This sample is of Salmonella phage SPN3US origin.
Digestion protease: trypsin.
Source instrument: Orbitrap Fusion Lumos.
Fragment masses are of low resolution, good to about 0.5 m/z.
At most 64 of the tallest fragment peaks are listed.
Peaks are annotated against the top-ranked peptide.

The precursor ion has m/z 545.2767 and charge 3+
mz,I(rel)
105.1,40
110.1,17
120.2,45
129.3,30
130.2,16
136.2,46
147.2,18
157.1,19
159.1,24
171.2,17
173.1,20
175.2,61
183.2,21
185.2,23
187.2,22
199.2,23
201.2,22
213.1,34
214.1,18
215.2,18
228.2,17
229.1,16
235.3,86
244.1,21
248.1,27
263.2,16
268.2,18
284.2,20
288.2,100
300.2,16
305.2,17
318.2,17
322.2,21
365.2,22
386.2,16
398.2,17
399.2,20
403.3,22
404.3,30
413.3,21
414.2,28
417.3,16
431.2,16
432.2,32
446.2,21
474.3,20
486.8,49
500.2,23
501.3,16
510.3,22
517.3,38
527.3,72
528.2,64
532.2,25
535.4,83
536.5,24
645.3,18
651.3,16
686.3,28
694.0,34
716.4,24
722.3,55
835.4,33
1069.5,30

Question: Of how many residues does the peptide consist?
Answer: Its length is 14 residues.

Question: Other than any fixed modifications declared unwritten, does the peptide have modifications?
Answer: Yes - carbamidomethylation on C2.

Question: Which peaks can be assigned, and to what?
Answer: 110.1 -> imm(H) | 120.2 -> imm(F) | 157.1 -> y1-H2O | 175.2 -> y1 | 248.1 -> b2 | 305.2 -> b3 or y2-NH3 | 322.2 -> y2 | 486.8 -> y8(2+) | 535.4 -> y9(2+) | 651.3 -> y5 | 694.0 -> y12(2+) | 722.3 -> y6 | 835.4 -> y7 | 1069.5 -> y9

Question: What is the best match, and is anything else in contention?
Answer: SC(+57.02)GFLPHIALSEFR, probability 0.99

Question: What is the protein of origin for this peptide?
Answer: Uncharacterized protein (SPN3US_0233, G5DEX6), residues 29 to 42.